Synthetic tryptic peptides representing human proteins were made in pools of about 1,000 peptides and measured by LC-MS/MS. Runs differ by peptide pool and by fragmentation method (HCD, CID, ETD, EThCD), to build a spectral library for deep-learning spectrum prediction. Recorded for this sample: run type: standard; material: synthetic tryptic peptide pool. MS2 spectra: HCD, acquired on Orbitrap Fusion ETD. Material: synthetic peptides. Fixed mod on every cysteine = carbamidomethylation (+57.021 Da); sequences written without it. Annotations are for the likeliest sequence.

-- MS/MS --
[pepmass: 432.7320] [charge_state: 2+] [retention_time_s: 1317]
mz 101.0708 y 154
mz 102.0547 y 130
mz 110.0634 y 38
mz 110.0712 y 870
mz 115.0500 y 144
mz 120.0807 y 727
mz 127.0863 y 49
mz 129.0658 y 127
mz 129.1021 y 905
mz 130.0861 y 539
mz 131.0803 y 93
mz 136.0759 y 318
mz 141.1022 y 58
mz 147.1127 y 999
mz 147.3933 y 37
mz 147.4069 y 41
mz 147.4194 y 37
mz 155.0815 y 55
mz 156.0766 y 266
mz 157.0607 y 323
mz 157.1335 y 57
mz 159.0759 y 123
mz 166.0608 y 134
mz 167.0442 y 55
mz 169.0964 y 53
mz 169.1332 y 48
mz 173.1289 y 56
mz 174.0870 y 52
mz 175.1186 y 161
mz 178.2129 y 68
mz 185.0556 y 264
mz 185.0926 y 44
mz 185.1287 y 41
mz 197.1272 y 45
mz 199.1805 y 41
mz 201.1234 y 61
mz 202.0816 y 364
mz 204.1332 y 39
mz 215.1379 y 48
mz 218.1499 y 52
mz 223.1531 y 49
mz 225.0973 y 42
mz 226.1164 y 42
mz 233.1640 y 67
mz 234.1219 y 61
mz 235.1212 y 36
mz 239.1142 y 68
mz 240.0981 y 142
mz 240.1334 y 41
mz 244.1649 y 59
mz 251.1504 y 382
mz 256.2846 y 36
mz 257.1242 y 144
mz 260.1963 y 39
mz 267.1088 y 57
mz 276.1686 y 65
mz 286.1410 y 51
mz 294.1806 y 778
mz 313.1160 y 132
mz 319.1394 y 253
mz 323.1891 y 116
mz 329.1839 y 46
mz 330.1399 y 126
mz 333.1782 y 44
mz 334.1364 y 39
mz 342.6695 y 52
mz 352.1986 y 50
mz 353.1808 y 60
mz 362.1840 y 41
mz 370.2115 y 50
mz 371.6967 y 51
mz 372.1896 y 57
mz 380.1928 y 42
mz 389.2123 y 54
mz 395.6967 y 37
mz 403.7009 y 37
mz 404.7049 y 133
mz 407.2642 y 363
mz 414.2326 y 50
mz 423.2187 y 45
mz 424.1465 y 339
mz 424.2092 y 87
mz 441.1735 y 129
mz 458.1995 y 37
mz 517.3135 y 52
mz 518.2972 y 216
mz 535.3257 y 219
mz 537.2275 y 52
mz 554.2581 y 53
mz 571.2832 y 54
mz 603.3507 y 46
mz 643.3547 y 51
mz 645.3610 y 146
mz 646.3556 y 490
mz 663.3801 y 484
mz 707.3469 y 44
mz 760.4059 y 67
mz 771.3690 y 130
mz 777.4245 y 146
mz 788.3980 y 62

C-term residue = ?
Lysine, K.

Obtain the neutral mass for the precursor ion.
863.449 Da, where the mass equals 2 times (m/z − 1.00728).

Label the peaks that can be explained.
- y1, 147.1127
- y2, 294.1806
- y3, 407.2642
- y4, 535.3257
- y5, 663.3801
- y6, 777.4245
- y6(2+), 389.2123
- b2, 202.0816
- b3, 330.1399
- b4, 458.1995
- b5, 571.2832
- y1-18, 129.1021
- y1-17, 130.0861
- y2-18, 276.1686
- y4-18, 517.3135
- y4-17, 518.2972
- y5-17, 646.3556
- b2-17, 185.0556
- b3-17, 313.1160
- b4-17, 441.1735
- b5-17, 554.2581
- a2, 174.0870
- int QQ, 257.1242
- int QQL, 370.2115
- imm(Q), 101.0708
- imm(F), 120.0807

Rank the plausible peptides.
SNQQLFK, probability 0.99